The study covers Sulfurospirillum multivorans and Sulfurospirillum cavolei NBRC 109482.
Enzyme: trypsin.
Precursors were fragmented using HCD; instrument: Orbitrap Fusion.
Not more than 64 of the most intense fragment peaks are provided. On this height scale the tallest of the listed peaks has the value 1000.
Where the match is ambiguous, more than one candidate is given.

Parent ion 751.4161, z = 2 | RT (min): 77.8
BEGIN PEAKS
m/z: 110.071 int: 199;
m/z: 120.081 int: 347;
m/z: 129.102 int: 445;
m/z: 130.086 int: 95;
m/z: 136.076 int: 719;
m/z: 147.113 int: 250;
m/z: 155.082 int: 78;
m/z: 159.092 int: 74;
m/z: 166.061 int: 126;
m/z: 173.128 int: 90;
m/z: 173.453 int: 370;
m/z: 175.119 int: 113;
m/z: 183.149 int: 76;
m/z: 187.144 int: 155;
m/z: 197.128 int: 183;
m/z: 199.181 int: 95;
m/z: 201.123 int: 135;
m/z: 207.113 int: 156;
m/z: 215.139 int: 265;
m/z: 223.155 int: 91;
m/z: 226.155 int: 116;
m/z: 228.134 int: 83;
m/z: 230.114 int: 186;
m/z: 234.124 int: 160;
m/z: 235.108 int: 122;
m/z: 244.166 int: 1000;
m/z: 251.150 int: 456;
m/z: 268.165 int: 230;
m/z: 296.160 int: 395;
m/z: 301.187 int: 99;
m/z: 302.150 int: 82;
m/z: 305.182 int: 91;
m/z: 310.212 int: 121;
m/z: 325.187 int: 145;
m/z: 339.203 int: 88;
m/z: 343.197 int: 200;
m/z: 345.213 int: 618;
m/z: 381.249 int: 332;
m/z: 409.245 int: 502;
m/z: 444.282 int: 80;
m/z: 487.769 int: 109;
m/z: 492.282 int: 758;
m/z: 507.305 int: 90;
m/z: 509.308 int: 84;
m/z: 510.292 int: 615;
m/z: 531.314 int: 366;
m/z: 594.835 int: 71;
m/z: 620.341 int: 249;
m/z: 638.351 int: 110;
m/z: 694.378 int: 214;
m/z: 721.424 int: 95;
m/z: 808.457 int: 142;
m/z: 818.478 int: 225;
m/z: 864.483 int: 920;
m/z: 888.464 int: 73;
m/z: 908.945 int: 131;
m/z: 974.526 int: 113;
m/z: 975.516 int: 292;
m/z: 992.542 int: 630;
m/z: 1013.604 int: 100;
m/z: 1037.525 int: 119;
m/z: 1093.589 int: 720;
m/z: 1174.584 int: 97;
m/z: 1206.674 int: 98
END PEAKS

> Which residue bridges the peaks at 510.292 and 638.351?
Observed difference: 128.059. Matching residue: glutamine (Q). Residue mass: 128.059.

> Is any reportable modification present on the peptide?
Yes. Modification entry: cyclisation to pyroglutamate on the N-terminus.

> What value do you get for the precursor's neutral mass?
1500.818 Da, where the mass equals 2 times (m/z − 1.00728).

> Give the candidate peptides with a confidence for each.
- (-17.03)-QAILTQLGYSVTPK 99%

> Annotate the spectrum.
244.166 = y2, 864.483 = y8, 492.282 = b5-H2O, 1093.589 = y10, 136.076 = imm(Y), 992.542 = y9, 345.213 = y3, 510.292 = b5, 409.245 = b4, 129.102 = y1-H2O, 296.160 = b3, 531.314 = y5, 381.249 = a4, 975.516 = y9-NH3, 215.139 = int LT, 147.113 = y1, 620.341 = b6-H2O, 268.165 = a3, 694.378 = y6, 343.197 = int LTQ, 230.114 = int TQ, 197.128 = int LT-H2O, 187.144 = int LT-CO, 325.187 = int LTQ-H2O, 808.457 = b8, 201.123 = int VT, 226.155 = y2-H2O, 974.526 = y9-H2O, 638.351 = b6, 487.769 = y9-H2O++, 1206.674 = y11, 130.086 = y1-NH3, 173.128 = int VT-CO, 444.282 = y4, 155.082 = a2, 594.835 = y11-H2O++

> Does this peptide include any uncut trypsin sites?
No, none.

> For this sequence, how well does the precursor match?
Compared with the calculated m/z (751.4167), the error amounts to -0.8 ppm.